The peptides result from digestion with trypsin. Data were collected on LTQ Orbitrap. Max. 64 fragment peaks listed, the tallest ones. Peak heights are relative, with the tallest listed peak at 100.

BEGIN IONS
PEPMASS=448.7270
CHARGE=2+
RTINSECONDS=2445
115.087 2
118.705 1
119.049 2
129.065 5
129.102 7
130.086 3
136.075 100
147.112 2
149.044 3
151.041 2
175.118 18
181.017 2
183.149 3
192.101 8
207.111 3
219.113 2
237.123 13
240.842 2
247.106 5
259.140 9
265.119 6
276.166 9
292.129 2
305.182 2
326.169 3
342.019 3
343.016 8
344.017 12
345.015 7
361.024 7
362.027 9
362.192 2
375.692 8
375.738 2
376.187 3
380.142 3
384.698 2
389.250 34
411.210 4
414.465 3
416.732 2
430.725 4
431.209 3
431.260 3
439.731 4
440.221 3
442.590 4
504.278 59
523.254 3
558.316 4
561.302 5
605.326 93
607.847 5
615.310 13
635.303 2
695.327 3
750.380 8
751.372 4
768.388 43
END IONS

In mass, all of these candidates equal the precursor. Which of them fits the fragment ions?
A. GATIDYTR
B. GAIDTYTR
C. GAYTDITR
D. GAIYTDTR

C fits best. In terms of matched b and y ions, the counts are 5 for A, 5 for B, 9 for C and 5 for D.

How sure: near certain, 99%
Fragment ions: 129.065 b2 | 136.075 Imm-Y | 175.118 y1 | 237.123 YT-CO internal | 247.106 YT-H2O internal | 259.140 y2-NH3 | 265.119 YT internal | 276.166 y2 | 292.129 b3 | 375.692 y6-H2O^2 | 376.187 y6-NH3^2 | 380.142 YTD internal | 384.698 y6^2 | 389.250 y3 | 411.210 y7-H2O^2 | 504.278 y4 | 605.326 y5 | 750.380 y6-H2O | 768.388 y6